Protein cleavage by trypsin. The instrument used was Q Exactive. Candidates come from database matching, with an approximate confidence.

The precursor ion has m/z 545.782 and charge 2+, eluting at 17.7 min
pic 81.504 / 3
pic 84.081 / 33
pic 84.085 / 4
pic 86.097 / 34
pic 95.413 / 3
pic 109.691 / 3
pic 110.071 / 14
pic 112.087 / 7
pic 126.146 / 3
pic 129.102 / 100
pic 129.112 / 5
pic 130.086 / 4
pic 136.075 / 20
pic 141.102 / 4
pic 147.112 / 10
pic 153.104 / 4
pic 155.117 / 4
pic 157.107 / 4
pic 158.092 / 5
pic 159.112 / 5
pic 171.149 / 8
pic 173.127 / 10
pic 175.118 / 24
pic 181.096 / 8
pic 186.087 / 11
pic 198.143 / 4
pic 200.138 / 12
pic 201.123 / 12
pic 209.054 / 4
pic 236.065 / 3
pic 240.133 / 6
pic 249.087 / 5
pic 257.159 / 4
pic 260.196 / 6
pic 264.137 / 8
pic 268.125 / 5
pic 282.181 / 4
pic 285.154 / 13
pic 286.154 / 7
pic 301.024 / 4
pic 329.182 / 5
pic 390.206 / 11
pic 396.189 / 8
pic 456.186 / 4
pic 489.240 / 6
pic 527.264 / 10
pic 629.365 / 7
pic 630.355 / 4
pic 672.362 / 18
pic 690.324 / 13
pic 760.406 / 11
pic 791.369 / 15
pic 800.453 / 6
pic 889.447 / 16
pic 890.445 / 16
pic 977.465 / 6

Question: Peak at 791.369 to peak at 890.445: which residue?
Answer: That is a gap of 99.076, so it matches valine (V) (residue mass 99.068).

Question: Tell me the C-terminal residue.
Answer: Arginine (R)

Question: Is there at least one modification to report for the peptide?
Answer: None to report.

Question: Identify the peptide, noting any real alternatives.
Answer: LSVTYHGGTR (confident)

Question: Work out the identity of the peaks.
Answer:
immonium L/I: 86.097
immonium H: 110.071
immonium R-NH3: 112.087
immonium R: 129.112
immonium Y: 136.075
y1-H2O+: 157.107
y1-NH3+: 158.092
a2+: 173.127
y1+: 175.118
b2+: 201.123
y5++: 264.137
b3-H2O+: 282.181
y4+: 390.206
y7++: 396.189
y9++: 489.240
y5+: 527.264
y6+: 690.324
y7+: 791.369
y8+: 890.445
y9+: 977.465

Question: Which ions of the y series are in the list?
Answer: y1, y4, y5, y6, y7, y8 and y9.